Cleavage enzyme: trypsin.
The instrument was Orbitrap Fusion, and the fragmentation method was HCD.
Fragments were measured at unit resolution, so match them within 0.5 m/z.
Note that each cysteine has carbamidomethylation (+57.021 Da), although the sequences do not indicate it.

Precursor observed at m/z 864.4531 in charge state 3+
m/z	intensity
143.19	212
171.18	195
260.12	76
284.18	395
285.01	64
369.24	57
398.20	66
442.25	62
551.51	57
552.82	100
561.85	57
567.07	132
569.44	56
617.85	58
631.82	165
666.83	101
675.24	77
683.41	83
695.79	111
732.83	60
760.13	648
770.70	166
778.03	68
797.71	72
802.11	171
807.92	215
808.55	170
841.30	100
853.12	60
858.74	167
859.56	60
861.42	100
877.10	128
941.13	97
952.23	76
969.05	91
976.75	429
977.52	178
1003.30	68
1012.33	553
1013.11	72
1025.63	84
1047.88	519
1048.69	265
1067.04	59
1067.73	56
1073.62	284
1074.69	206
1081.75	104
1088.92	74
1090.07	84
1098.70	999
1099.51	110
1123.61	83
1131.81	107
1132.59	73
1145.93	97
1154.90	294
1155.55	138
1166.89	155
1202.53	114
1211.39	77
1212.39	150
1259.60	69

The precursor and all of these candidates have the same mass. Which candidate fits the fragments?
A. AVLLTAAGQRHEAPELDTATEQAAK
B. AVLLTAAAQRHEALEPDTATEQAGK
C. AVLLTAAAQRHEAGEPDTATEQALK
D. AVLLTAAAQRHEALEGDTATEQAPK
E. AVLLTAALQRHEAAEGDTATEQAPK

AVLLTAAAQRHEAGEPDTATEQALK, labeled C. The matched b and y ions number 8 for A, 15 for B, 25 for C, 16 for D and 10 for E.

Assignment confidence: 0.99
Peak annotations: 260.12 (y2); 861.42 (y8); 1073.62 (y10); 1202.53 (y11); 1259.60 (y12); 877.10 (y16 2+); 941.13 (y17 2+); 1012.33 (y19 2+); 675.24 (y19 3+); 1047.88 (y20 2+); 1154.90 (y22 2+); 1211.39 (y23 2+); 171.18 (b2); 284.18 (b3); 569.44 (b6); 567.07 (b11 2+); 631.82 (b12 2+); 666.83 (b13 2+); 695.79 (b14 2+); 760.13 (b15 2+); 808.55 (b16 2+); 952.23 (b19 2+); 1067.04 (b21 2+); 1166.89 (b23 2+); 442.25 (y4-NH3); 551.51 (b6-H2O); 143.19 (a2); 369.24 (a4); 683.41 (a8); 976.75 (y18 2+ or y9); 858.74 (precursor-H2O 3+); 1074.69 (y10 isotope)